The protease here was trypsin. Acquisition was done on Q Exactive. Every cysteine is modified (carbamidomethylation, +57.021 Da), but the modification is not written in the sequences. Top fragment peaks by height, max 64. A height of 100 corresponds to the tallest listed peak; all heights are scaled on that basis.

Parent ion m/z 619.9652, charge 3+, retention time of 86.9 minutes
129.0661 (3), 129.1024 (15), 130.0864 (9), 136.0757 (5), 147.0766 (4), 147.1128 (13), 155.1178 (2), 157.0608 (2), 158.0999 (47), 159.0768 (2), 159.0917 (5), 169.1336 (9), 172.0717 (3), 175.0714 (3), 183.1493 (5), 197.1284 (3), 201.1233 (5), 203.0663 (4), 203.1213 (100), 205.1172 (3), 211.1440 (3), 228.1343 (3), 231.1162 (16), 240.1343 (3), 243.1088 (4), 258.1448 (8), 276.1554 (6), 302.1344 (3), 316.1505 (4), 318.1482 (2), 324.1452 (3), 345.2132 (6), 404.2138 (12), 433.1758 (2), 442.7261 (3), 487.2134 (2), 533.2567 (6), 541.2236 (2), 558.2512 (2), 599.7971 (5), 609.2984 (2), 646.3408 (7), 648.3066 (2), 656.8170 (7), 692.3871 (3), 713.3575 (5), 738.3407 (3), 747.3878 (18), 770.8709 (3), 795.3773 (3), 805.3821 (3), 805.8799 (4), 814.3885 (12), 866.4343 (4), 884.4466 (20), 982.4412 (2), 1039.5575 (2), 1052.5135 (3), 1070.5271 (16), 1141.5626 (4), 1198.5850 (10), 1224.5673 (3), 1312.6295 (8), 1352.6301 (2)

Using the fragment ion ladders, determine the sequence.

A precursor at m/z 619.9652 with charge 3+ means a neutral mass of 1856.874 Da.

Beginning at water plus a proton (19.018), read the y ions from the C-terminus:
y1 147.1128: +128.0950 = K
y2 276.1554: +129.0426 = E
y? 404.2138: +128.0584 = possibly Q, or A + G (order not shown)
y? 533.2567: +129.0429 = E
y? 646.3408: +113.0841 = L/I
y? 747.3878: +101.0470 = T
y? 884.4466: +137.0588 = H
y? 1070.5271: +186.0805 = W
y? 1141.5626: +71.0355 = A
y? 1198.5850: +57.0224 = G
y? 1312.6295: +114.0445 = N
What remains between the final y ion and the whole peptide (MH+)? 545.25 = an unresolved gap

b-ion series, N-terminus onward, starting at 1.007 (a proton):
b2 231.1162: +230.1089 = possibly E + T, or M + V (order not shown)
b3 318.1482: +87.0320 = S
b4 433.1758: +115.0276 = D

b 433.1758 plus y 1312.6295 differs from the neutral mass plus two protons by 113.08 = L/I

Partial sequence: [gap 230.1089]SDLNGAWHTLE[gap 128.0584]EK. Leu and Ile weigh the same, so both are written L.

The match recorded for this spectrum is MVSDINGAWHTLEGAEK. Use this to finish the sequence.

MV weighs 230.109, for the gap of 230.1089.
GA weighs 128.059, for the gap of 128.0584.
Calculated mass 1856.873 Da; observed 1856.874 Da.

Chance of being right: 0.99
Ions assigned:
  129.0661 GA internal
  129.1024 y1-H2O
  130.0864 y1-NH3
  147.1128 y1
  159.0917 Imm-W
  172.0717 NG internal
  175.0714 SD-CO internal
  203.0663 SD internal
  203.1213 a2
  228.1343 IN internal
  231.1162 b2
  243.1088 NGA internal
  258.1448 y2-H2O
  276.1554 y2
  302.1344 VSD internal
  316.1505 SDI internal
  318.1482 b3
  324.1452 WH internal
  404.2138 y4
  433.1758 b4
  442.7261 y8++
  533.2567 y5
  599.7971 y11++
  646.3408 y6
  648.3066 y12-NH3++
  656.8170 y12++
  713.3575 y13++
  747.3878 y7
  770.8709 y14++
  805.3821 y15-H2O++
  805.8799 y15-NH3++
  814.3885 y15++
  866.4343 y8-H2O
  884.4466 y8
  1052.5135 y9-H2O
  1070.5271 y9
  1141.5626 y10
  1198.5850 y11
  1312.6295 y12